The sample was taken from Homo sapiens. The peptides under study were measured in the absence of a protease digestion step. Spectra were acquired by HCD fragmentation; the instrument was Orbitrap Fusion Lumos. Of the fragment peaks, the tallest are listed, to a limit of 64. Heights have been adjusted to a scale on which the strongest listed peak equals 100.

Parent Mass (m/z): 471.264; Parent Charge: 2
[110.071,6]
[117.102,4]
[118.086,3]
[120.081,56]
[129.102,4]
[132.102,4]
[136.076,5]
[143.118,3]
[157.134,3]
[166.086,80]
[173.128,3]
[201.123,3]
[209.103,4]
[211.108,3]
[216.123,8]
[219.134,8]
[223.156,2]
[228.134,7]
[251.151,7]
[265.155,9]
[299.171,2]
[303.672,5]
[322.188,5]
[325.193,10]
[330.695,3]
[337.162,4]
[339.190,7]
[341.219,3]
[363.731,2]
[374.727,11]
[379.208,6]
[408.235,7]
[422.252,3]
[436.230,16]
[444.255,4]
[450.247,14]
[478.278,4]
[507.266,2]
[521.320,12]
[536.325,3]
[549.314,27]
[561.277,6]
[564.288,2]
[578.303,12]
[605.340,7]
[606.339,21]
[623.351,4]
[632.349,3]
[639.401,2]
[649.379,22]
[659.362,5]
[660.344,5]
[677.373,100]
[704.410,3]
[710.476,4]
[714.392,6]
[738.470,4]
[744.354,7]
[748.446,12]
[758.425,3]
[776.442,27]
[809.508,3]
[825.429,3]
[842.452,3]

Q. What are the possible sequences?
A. VQAHLGAVF
P(correct): 0.99

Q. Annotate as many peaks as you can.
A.
110.071: imm H
120.081: imm F
166.086: y1
209.103: internal-AH
211.108: b2-NH3
223.156: internal-HL-CO
228.134: b2
251.151: internal-HL
265.155: y2
299.171: b3
303.672: b6^2
322.188: internal-AHL
337.162: internal-QAH
339.190: b7^2
341.219: internal-LGAV
379.208: internal-AHLG
408.235: a4
436.230: b4
450.247: internal-QAHL
521.320: a5
549.314: b5
606.339: b6
649.379: a7
659.362: b7-H2O
660.344: b7-NH3
677.373: b7
714.392: y7
748.446: a8
758.425: b8-H2O
776.442: b8
825.429: y8-NH3
842.452: y8

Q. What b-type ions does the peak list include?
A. b2, b3, b4, b5, b6, b7 and b8.

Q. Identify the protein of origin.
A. Xaa-Pro dipeptidase (PEPD, P12955), residues 355 to 363.

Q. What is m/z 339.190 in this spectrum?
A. Ion b7^2 is the peak at m/z 339.190: the first 7 residues (VQAHLGA), charge 2+.

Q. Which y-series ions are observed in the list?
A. y1, y2, y7 and y8.